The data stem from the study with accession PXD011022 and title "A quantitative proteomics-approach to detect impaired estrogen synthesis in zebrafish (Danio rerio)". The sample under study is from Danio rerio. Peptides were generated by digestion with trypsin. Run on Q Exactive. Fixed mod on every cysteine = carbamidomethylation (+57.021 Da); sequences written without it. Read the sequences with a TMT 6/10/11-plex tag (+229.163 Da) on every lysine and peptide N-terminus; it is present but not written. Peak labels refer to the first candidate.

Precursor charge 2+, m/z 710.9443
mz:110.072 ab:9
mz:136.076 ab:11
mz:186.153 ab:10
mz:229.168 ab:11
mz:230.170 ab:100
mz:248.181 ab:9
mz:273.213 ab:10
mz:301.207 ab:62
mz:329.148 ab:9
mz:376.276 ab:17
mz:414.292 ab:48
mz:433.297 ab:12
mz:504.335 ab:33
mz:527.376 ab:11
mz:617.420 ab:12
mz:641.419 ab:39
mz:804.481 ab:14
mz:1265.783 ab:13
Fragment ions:
* 376.276 = y1+
* 433.297 = y2+
* 504.335 = y3+
* 617.420 = y4+
* 301.207 = b1+
* 414.292 = b2+
* 527.376 = b3+
* 641.419 = b4+
* 804.481 = b5+
* 273.213 = a1+
* 136.076 = Imm-Y
* 230.170 = whole tag
Interpretation: AILNYIAGK
Confidence in the match: high, 99%
Mass error: -8.1 ppm
Intensity explained: 86%
Bonds covered: 8 of 8
Residues whose order the peaks leave open: none